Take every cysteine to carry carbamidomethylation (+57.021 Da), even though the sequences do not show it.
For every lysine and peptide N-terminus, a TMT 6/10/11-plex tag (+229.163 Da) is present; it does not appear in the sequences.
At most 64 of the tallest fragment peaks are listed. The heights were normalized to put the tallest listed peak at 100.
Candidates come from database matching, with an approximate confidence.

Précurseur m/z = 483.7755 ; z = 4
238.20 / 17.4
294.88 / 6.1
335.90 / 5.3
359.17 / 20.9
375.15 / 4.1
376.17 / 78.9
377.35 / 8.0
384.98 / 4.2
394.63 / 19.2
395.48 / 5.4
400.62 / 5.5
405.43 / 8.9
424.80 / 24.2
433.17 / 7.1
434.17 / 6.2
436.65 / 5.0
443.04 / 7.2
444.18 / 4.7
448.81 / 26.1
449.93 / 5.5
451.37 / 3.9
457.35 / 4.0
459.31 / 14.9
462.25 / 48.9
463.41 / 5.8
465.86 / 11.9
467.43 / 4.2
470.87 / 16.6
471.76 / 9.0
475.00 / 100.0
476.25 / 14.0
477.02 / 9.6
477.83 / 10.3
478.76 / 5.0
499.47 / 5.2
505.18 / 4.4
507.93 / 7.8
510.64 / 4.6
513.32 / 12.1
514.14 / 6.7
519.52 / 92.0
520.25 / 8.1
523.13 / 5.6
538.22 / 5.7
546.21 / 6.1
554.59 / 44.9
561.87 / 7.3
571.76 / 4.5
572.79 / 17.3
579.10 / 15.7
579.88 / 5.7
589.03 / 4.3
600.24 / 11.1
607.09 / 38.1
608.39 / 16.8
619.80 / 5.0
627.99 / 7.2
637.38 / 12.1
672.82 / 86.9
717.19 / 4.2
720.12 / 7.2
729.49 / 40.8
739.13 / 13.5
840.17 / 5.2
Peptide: ASSGGQAEQLDALVK
Probability: 0.99
Elemental formula: C77[13C]8H144N20[15N]2O28
Monoisotopic mass: 1931.0730 Da
Precursor error: -0.0 ppm
Bonds covered: 6 of 14
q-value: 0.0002
Protein: Glutaredoxin-related protein 5, mitochondrial (Glrx5, Q80Y14)
Protein positions: 32-46
Cleavage: one end was not made by the enzyme
Order taken from the database: A1-G5, Q9-D11, A12-V14
Identified fragments: 238.20 (y2++ or b3++), 359.17 (b6++ or y1-NH3), 376.17 (y1), 377.35 (y1 iso1), 394.63 (b7++), 459.31 (b8++), 475.00 (y2 or b3), 572.79 (y8++), 589.03 (b5), 608.39 (y9++), 637.38 (b11++), 672.82 (b12++ or y10++), 717.19 (b6), 729.49 (y12++ or b13++)

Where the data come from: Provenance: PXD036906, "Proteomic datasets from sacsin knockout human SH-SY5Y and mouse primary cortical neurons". The sample is from Mus musculus. The proteins had been digested by trypsin. Fragmented by CID. MS2 resolution: low (0.5 m/z tolerance).